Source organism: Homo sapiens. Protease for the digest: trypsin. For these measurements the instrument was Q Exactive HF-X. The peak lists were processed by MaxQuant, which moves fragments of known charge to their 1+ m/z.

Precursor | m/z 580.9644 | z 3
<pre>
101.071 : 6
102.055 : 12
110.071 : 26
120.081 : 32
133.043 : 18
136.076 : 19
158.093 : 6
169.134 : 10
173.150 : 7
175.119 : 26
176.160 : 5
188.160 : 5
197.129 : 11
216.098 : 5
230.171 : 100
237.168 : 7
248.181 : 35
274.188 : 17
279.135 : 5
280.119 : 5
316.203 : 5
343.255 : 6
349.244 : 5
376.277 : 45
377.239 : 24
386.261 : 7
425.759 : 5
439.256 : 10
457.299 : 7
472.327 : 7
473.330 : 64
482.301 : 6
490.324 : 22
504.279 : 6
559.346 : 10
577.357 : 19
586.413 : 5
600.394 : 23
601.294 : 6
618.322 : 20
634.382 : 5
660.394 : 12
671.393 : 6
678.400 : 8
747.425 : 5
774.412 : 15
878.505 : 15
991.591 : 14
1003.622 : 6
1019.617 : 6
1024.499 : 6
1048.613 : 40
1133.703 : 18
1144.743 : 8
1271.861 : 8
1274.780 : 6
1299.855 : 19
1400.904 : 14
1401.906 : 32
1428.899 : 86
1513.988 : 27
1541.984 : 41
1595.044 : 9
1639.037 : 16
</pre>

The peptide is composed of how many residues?
Peptide length = 13 residues.

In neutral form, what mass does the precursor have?
1739.871 Da = 3 × (m/z − 1.00728).

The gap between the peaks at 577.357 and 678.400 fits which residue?
Measured gap 101.043 versus residue mass 101.048: a match to threonine (T).

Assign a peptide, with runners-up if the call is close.
[TMT6plex]-FLSTC[Carbamidomethyl]EGVNTEVR [confident, 99%]

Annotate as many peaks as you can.
175.119 y1 +R, 274.188 y2 +V, 504.279 y4 +TE, 618.322 y5 +N, 774.412 y7 +GV, 377.239 b1 +[TMT6plex]-F, 490.324 b2 +L, 577.357 b3 +S, 678.400 b4 +T, 1024.499 b7 +C[Carbamidomethyl]EG, 158.093 y1-NH3, 601.294 y5-NH3, 559.346 b3-H2O, 660.394 b4-H2O, 349.244 a1, 102.055 Imm-E, 120.081 Imm-F, 133.043 Imm-C(cam), 230.171 tag ion